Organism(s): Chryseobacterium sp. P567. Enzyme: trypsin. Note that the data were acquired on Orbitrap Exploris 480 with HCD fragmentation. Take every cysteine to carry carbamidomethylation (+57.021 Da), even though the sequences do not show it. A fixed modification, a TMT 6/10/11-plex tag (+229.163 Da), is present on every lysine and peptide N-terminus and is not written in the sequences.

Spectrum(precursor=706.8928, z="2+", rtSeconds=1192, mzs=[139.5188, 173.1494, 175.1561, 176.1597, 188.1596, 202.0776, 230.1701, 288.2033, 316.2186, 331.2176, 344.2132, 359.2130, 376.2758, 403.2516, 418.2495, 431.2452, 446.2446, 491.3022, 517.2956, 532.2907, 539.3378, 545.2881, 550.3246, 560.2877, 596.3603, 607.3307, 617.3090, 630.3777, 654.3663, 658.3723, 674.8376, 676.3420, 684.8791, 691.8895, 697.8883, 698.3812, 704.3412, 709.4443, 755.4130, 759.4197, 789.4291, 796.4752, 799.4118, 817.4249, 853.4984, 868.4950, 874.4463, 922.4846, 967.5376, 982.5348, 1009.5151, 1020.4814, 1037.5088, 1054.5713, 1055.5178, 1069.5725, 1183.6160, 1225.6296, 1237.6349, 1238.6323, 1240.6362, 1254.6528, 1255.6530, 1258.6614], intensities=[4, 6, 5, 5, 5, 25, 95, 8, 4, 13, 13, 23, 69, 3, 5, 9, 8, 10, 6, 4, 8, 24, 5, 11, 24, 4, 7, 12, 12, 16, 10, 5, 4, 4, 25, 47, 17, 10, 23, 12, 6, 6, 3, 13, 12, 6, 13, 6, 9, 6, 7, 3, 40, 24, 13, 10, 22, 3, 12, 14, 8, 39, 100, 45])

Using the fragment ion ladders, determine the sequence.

Neutral mass 1411.771 Da (precursor m/z 706.8928, 2+).

y series, read from the C-terminus, starting from water plus a proton (19.018):
y1 376.2758: +357.2580 = K(+229.16)
y2 491.3022: +115.0264 = D
y3 654.3663: +163.0641 = Y
y4 755.4130: +101.0467 = T
y5 868.4950: +113.0820 = L/I
y6 982.5348: +114.0398 = N
y7 1069.5725: +87.0377 = S
Remainder from the last y ion to MH+: 343.21 = N with the terminal +229.16

We read the b series from the N-terminus, starting from a proton (1.007):
b1 344.2132: +343.2059 = N with the terminal +229.16
b2 431.2452: +87.0320 = S
b3 545.2881: +114.0429 = N
b4 658.3723: +113.0842 = L/I
b5 759.4197: +101.0474 = T
b6 922.4846: +163.0649 = Y
b7 1037.5088: +115.0242 = D
Last b ion to MH+ minus water: 357.26 = K(+229.16)

The sequence assigned to this spectrum is NSNITYDK, and its computed mass is 1411.771 Da. Note that the steps do not separate L from I.

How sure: 99%
Ion assignments:
y1: 376.2758
y2: 491.3022
y3: 654.3663
y4: 755.4130
y5: 868.4950
y6: 982.5348
y7: 1069.5725
b1: 344.2132
b2: 431.2452
b3: 545.2881
b4: 658.3723
b5: 759.4197
b6: 922.4846
b7: 1037.5088
b7-NH3: 1020.4814
a1: 316.2186
a2: 403.2516
a3: 517.2956
a4: 630.3777
a7: 1009.5151
p-H2O²⁺: 697.8883
p-NH3²⁺: 698.3812
whole tag: 230.1701